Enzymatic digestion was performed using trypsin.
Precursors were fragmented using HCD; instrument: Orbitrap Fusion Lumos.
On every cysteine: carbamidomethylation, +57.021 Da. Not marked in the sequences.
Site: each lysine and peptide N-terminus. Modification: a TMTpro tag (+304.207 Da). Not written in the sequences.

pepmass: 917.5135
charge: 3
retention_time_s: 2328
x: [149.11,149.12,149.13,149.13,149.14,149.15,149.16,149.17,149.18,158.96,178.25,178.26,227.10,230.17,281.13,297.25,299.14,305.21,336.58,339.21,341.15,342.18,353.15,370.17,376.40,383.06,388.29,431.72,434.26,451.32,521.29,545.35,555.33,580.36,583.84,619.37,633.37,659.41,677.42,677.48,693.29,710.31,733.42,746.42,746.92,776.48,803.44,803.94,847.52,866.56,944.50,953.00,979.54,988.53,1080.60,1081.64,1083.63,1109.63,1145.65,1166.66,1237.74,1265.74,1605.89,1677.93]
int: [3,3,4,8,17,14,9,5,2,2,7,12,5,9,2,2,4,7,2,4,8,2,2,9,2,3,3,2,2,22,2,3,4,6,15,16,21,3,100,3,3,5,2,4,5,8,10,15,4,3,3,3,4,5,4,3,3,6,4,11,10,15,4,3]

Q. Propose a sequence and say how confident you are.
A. EKNEGVPENPSNAVPEK (99%)

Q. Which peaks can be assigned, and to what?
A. 677.42 = y(3) | 451.32 = y(1) | 633.37 = b(6)^2 | 583.84 = b(5)^2 | 803.94 = b(9)^2 isotope | 1265.74 = b(6) | 1166.66 = b(5) | 803.44 = b(9)^2 | 1237.74 = a(6) | 370.17 = internal PSNA | 341.15 = internal PEN | 776.48 = y(4) | 305.21 = whole tag | 580.36 = y(2) | 746.92 = b(8)^2 isotope | 227.10 = internal PE | 746.42 = b(8)^2 | 555.33 = b(4)^2 | 1605.89 = b(9) | 1145.65 = y(8) | 847.52 = y(5) | 299.14 = internal NPS | 339.21 = y(3)^2 | 866.56 = b(2) | 659.41 = y(3)-H2O | 434.26 = b(1) | 733.42 = internal KNEG | 281.13 = internal NPS-H2O